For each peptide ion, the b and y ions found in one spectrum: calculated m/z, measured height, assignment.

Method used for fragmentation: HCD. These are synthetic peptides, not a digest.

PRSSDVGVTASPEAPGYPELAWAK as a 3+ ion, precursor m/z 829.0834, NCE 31
147.113 12 y1+
159.094 9 W immonium
218.150 13 y2+
254.161 5 b2+
350.175 6 b7++
399.709 8 b8++
404.229 18 y3+
407.727 6 y7++
428.225 3 b4+
450.233 17 b9++
475.266 16 y4+
485.751 7 b10++
489.258 2 y8++
529.267 9 b11++
543.252 28 b5+
566.295 30 y10++
577.794 2 b12++
588.350 12 y5+
601.814 8 y11++
642.321 19 b6+
699.342 44 b7+
714.862 8 y13++
717.393 6 y6+
758.378 2 y14++
798.410 47 b8+
814.446 85 y7+
844.420 2 y16++
899.458 13 b9+
922.465 4 y18++
970.495 22 b10+
977.509 9 y8+
1029.513 23 y20++
1034.531 19 y9+
1057.527 54 b11+
1073.029 2 y21++
1131.583 100 y10+
1202.620 15 y11+
1283.623 20 b13+
1331.663 4 y12+
1354.660 21 b14+
1428.716 21 y13+
1515.748 2 y14+
1671.797 2 b17+

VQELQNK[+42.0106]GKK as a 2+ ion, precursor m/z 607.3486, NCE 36
147.113 14 y1+
228.134 72 b2+
275.208 6 y2+
332.229 18 y3+
357.177 31 b3+
372.722 2 y6++
429.264 8 y7++
493.785 6 y8++
502.335 22 y4+
557.814 10 y9++
616.378 40 y5+
712.362 2 b6+
744.436 33 y6+
857.520 52 y7+
986.563 100 y8+
1114.621 5 y9+

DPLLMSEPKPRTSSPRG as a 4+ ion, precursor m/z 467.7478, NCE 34
213.087 14 b2+
326.171 11 b3+
329.193 2 y3+
361.540 20 y10+++
429.233 42 y8++
433.565 8 y12+++
477.245 19 y13+++
493.281 10 y9++
503.257 2 y5+
514.940 23 y14+++
541.807 99 y10++
546.284 3 b15+++
552.635 5 y15+++
604.305 2 y6+
606.328 16 y11++
649.844 100 y12++
715.364 80 y13++
771.906 17 y14++

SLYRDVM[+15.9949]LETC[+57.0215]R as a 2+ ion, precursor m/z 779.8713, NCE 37
175.119 100 y1+
201.123 51 b2+
335.150 28 y2+
364.187 12 b3+
436.197 95 y3+
520.288 29 b4+
565.240 36 y4+
635.315 68 b5+
678.324 51 y5+
734.383 30 b6+
825.359 11 y6+
881.419 13 b7+
924.428 10 y7+
1039.455 13 y8+
1123.545 10 b9+

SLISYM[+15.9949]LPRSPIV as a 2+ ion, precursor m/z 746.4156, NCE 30
118.086 5 y1+
201.123 79 b2+
231.170 5 y2+
314.207 18 b3+
328.223 8 y3+
401.239 10 b4+
546.299 12 y9++
571.356 8 y5+
646.358 4 y11++
668.409 100 y6+
711.338 7 b6+
781.493 33 y7+
824.422 4 b7+
928.528 41 y8+
1091.592 27 y9+
1164.608 7 b10+
1178.624 76 y10+
1261.661 7 b11+
1291.708 9 y11+

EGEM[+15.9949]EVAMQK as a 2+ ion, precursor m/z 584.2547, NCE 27
147.113 29 y1+
187.071 5 b2+
275.171 27 y2+
316.114 5 b3+
406.212 43 y3+
426.701 21 y7++
463.149 4 b4+
477.249 100 y4+
491.223 5 y8++
519.733 5 y9++
576.317 42 y5+
592.192 2 b5+
691.260 4 b6+
705.360 41 y6+
762.297 4 b7+
852.395 21 y7+
893.338 2 b8+
981.438 3 y8+
1021.396 1 b9+
1038.459 3 y9+